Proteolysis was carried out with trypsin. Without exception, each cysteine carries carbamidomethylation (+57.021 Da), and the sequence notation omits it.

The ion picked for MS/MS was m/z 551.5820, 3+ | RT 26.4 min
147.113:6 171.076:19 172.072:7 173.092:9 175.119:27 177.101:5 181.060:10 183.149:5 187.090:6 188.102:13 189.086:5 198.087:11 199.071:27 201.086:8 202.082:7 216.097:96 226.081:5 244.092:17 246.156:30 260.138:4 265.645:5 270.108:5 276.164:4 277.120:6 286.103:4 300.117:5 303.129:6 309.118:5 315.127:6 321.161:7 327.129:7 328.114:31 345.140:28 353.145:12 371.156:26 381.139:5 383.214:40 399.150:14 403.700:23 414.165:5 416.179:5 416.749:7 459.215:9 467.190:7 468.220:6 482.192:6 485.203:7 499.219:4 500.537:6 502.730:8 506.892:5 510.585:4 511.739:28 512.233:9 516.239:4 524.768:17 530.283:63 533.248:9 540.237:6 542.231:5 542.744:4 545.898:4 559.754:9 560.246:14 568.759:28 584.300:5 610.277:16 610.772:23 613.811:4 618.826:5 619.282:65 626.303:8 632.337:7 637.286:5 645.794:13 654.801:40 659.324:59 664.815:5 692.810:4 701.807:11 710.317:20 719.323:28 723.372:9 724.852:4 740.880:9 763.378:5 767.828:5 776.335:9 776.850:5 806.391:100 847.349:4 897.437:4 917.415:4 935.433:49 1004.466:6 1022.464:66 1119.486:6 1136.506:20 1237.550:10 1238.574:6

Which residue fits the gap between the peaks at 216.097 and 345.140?
The step is 129.043; glutamate (E) has residue mass 129.043 and matches it.

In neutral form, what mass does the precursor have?
1651.724 Da, obtained as 3 × (m/z − 1.00728).

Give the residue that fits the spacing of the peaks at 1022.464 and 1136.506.
Gap 114.042: asparagine (N), residue mass 114.043.

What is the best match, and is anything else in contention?
TNEATNSEFEFHAR (almost certain)

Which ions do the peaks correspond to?
ion	m/z
int(AT)	173.092
y1	175.119
a2	188.102
b2-H2O	198.087
b2-NH3	199.071
int(EA)	201.086
int(NS)	202.082
b2	216.097
int(NE-H2O)	226.081
int(NE)	244.092
y2	246.156
y4(2+)	265.645
int(EF)	277.120
int(TNS)	303.129
int(NEA)	315.127
y5-H2O(2+)	321.161
b3-H2O	327.129
b3-NH3	328.114
b3	345.140
y3	383.214
b4-NH3	399.150
y6(2+)	403.700
b4	416.179
y7-H2O(2+)	459.215
y7(2+)	468.220
b5-H2O	499.219
y8-H2O(2+)	502.730
y8(2+)	511.739
y4	530.283
y9-H2O(2+)	559.754
y9-NH3(2+)	560.246
y9(2+)	568.759
y10-H2O(2+)	610.277
y10-NH3(2+)	610.772
y10(2+)	619.282
y11-H2O(2+)	645.794
y11(2+)	654.801
y5	659.324
y12-H2O(2+)	710.317
y12(2+)	719.323
y13-NH3(2+)	767.828
y6	806.391
y7	935.433
y8	1022.464
y9-NH3	1119.486
y9	1136.506
y10	1237.550